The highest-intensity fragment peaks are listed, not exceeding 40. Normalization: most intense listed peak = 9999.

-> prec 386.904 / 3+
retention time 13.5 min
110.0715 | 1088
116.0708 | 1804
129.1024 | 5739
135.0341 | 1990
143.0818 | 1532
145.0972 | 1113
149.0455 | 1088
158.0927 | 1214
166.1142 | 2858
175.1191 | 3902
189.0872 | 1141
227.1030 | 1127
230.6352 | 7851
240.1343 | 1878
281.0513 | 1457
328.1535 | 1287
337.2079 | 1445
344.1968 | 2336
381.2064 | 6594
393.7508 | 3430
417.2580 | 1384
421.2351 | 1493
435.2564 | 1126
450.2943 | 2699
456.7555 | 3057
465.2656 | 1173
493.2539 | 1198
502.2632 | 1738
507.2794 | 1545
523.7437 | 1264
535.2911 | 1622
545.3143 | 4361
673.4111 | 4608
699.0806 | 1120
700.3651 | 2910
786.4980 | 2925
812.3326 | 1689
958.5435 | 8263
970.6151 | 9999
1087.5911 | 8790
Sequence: STAILKQKNR (prob. 99%)
Elemental formula: C49H91N17O15
Calculated mass: 1157.6881 Da
Share of listed intensity explained: 33%
Bond coverage: 7 of 9
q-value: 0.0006
Protein match: Transitional endoplasmic reticulum ATPase (VCP, P55072)
Observed mass: 1157.690 Da
Stretches of unproven order: S1-T2, K8-N9
Peak labels: 175.1191 = y1 | 417.2580 = y3 | 545.3143 = y4 | 673.4111 = y5 | 337.2079 = y5++ | 786.4980 = y6 | 393.7508 = y6++ | 450.2943 = y7++ | 970.6151 = y8 | 189.0872 = b2 | 158.0927 = y1-NH3

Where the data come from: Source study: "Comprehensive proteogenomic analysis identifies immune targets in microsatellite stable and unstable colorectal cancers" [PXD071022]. The sample under study is from Homo sapiens. Conditions of this sample: material: primary tumor tissue (colon); clinical group: colorectal adenocarcinoma; extract: HLA class I peptides (W6/32 immunoprecipitation). Note that the peptides were measured with no protease digestion. The mass spectrometer used for acquisition was Orbitrap Ascend.